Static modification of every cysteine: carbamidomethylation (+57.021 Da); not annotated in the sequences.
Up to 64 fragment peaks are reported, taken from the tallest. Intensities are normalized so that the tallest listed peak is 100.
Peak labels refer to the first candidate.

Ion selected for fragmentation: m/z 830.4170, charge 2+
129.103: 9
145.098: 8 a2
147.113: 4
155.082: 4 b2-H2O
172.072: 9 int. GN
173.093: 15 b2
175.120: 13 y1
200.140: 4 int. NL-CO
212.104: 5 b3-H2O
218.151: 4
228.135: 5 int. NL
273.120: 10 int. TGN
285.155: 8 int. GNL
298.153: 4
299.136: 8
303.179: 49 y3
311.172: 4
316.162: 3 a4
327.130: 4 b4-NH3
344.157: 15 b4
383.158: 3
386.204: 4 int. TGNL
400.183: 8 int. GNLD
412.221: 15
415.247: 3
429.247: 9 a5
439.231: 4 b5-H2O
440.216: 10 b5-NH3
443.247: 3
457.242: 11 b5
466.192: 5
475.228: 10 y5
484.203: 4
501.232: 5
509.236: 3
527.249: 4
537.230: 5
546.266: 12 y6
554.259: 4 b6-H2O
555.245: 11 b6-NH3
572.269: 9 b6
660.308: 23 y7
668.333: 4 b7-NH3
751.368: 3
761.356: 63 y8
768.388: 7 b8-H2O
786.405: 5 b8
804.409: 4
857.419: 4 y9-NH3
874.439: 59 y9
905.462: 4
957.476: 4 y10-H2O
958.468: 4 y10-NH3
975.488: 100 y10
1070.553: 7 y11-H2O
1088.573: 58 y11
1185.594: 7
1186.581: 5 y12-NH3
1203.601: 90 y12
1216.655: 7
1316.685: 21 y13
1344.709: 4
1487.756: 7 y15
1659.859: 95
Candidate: ATGNLDLTLTNAGDGAR
Match confidence: very high
Other possibilities: none
Mods: none
Elemental formula: C67H114N22O27
Bonds covered: 12 of 16
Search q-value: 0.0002
Order not shown by the fragments: A1-T2, G3-N4, G13-D14, G15-A16

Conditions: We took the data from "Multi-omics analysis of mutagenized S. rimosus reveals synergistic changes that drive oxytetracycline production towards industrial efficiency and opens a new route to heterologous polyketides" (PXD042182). Sample species: Streptomyces rimosus subsp. rimosus. Conditions of this sample: material: cells. Digestion of the proteins employed trypsin. Instrument: Q Exactive HF. Note that fragments of known charge are reported as if singly charged.